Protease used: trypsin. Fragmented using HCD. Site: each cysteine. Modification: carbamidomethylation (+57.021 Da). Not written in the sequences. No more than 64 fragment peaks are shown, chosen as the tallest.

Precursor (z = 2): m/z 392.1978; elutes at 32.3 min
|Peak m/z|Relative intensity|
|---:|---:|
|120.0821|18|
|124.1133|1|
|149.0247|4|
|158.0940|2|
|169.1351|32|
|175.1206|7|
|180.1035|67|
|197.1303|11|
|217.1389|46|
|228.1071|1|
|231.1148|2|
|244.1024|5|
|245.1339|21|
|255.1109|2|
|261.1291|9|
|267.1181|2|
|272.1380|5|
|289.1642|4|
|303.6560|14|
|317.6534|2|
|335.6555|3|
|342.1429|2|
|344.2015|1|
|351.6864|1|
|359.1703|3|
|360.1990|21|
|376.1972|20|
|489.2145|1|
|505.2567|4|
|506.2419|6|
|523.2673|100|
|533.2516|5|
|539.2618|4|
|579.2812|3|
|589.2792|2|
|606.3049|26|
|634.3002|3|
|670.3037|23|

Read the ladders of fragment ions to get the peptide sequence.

The precursor ion at m/z 392.1978 carries charge 2+, so its neutral mass is 782.381 Da.

y ladder, starting at 19.018 for water plus a proton, read from the C-terminus:
y1 175.1206: +156.1028 = R
y2 289.1642: +114.0436 = N
y3 376.1972: +87.0330 = S
y4 523.2673: +147.0701 = F
y5 670.3037: +147.0364 = M(+15.99)
Final y -> MH+: 113.08 = L/I

The matching peptide is LM(+15.99)FSNR; 782.375 Da is its calculated mass. Note that the steps do not separate L from I.

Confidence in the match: 0.99
Ions assigned:
120.0821,imm. F
158.0940,y1-NH3
175.1206,y1
197.1303,b2-CH4SO
261.1291,b2
272.1380,y2-NH3
289.1642,y2
303.6560,y5-CH4SO++
335.6555,y5++
344.2015,b3-CH4SO
359.1703,y3-NH3
360.1990,precursor-CH4SO++
376.1972,y3
505.2567,y4-H2O
506.2419,y4-NH3
523.2673,y4
606.3049,y5-CH4SO
670.3037,y5